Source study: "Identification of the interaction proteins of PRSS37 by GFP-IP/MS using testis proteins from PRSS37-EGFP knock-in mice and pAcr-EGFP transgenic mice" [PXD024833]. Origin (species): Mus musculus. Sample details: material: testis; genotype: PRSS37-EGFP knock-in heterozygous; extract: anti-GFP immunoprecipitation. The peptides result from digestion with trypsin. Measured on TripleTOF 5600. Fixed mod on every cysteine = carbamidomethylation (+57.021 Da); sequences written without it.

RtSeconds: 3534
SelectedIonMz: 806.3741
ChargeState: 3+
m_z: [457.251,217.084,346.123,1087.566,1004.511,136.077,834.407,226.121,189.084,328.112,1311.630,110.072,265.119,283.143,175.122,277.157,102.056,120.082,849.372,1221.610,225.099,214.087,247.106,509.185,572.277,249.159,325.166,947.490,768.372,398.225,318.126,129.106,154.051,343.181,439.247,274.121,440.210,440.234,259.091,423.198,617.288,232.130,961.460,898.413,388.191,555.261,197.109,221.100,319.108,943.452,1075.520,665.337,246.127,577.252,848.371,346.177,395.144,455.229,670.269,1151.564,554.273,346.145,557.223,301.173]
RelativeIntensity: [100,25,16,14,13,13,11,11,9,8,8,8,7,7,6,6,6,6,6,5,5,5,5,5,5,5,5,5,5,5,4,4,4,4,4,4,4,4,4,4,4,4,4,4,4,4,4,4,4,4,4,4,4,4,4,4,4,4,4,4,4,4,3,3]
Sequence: SEEYLLCFSHM[+15.9949]GLYVDPQGR - 99%
PTMs: oxidation on M11
Molecular formula: C106H157N27O34S2
Mass error: +7.3 ppm
Bonds covered: 9 of 19
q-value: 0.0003
Protein match: Serine/threonine-protein kinase MRCK beta (Cdc42bpb, Q7TT50)
Precursor neutral mass: 2416.100 Da
Residues the ladder does not order: S1-E2, L6-M11, Y14-V15, P17-R20
What each peak is: y4 457.251, y5 572.277, y7 834.407, y8 947.490, y9 1004.511, y15 2+ 898.413, b2 217.084, b3 346.123, b4 509.185, b3-H2O 328.112, a2 189.084, a3 318.126, int. SH 225.099, int. LC-CO 246.127, int. EE 259.091, int. LC 274.121, int. VDPQ 440.210, imm E 102.056, imm H 110.072, imm F 120.082, imm Y 136.077